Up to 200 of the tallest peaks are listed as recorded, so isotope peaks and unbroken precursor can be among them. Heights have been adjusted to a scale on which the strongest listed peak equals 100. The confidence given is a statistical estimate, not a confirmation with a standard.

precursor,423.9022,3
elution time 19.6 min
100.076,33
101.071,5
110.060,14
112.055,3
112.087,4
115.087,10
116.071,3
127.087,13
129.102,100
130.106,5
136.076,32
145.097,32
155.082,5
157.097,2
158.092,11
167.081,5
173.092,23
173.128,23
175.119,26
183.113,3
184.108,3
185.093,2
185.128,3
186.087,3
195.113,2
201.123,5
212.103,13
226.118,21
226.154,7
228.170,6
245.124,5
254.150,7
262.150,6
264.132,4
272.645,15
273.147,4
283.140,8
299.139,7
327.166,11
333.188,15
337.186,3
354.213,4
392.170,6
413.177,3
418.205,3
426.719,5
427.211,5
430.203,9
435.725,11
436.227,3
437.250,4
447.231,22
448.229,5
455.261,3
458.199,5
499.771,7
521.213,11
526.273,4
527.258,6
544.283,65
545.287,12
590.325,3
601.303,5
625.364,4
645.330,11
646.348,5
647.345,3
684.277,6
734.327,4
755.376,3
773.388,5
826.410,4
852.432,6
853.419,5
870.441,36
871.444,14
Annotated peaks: 175.119 y(1)+, 262.150 y(2)+, 333.188 y(3)+, 447.231 y(4)+, 544.283 y(5)+, 272.645 y(5)++, 645.330 y(6)+, 773.388 y(7)+, 870.441 y(8)+, 435.725 y(8)++, 499.771 y(9)++, 173.092 b(2)+, 625.364 b(6)+, 158.092 y(1)-NH3+, 245.124 y(2)-NH3+, 430.203 y(4)-NH3+, 526.273 y(5)-H2O+, 527.258 y(5)-NH3+, 264.132 y(5)-NH3++, 755.376 y(7)-H2O+, 852.432 y(8)-H2O+, 853.419 y(8)-NH3+, 426.719 y(8)-H2O++, 427.211 y(8)-NH3++, 155.082 b(2)-H2O+, 254.150 b(3)-H2O+, 145.097 a(2)+, 173.128 int TV-CO, 183.113 int TV-H2O, 184.108 int PN-CO, 186.087 int NA, 201.123 int TV, 212.103 int PN, 226.118 int PQ, 226.154 int KP, 228.170 int VK, 283.140 int PNA, 327.166 int PQT, 354.213 int KPQ, 455.261 int KPQT, 101.071 imm(Q), 112.087 imm(R-NH3), 273.147 y(5)++ 13C, 436.227 y(8)++ 13C, 545.287 y(5)+ 13C, 871.444 y(8)+ 13C
Suggested sequence: ATVKPQTPNASR
Match confidence: almost certain, 99%
Mods: none | Chemical formula: C53H92N18O18 | Monoisotopic mass: 1268.6837 Da | Explained intensity: 62% | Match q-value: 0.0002 | Species: Synechococcus elongatus | Neutral mass: 1268.685 Da | Residues whose order the peaks leave open: A1-T2

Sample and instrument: Sample: Synechococcus elongatus PCC 7942 = FACHB-805. Recorded for this sample: strain: PCC 7942; material: isolated thylakoid membranes; genotype: wild type; medium: BG11; treatment: growth light (40 µmol photons m-2 s-1); time: 14 days. The digestion used trypsin. Instrument: Q Exactive.